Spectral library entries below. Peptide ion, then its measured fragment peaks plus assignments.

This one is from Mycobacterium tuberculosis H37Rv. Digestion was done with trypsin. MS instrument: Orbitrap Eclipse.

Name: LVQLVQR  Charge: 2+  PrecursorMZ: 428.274
110.071 [15]
112.087 [10] imm. R-NH3
120.081 [52]
127.209 [6]
129.094 [7]
129.102 [77]
130.086 [24]
135.957 [6]
136.076 [19]
143.119 [10]
159.076 [9]
171.149 [15]
173.128 [25]
175.119 [43] y1
181.655 [18]
181.669 [8]
183.113 [13]
185.165 [73] a2
197.130 [11]
199.108 [15]
199.144 [8]
201.124 [34]
201.311 [8]
208.953 [9]
212.103 [18]
213.159 [14] b2
214.156 [9]
227.103 [11]
228.134 [10]
229.121 [11]
231.085 [9]
233.165 [16]
238.120 [13]
258.144 [9]
259.157 [11]
276.181 [11]
286.148 [29] y2-NH3
289.163 [10]
304.178 [26]
313.192 [18]
322.188 [12]
341.221 [14] b3
402.246 [21] y3
426.222 [12]
460.254 [19]
468.296 [15]
487.341 [10]
492.260 [10]
499.224 [10]
515.331 [46] y4
516.258 [51]
573.289 [12]
596.392 [46]
625.374 [16]
626.362 [22] y5-NH3
628.290 [19]
643.391 [100] y5
662.367 [23]
686.436 [27]
726.363 [12]
741.378 [16]
742.462 [17] y6
818.453 [12]
839.440 [12]
ID confidence: 98%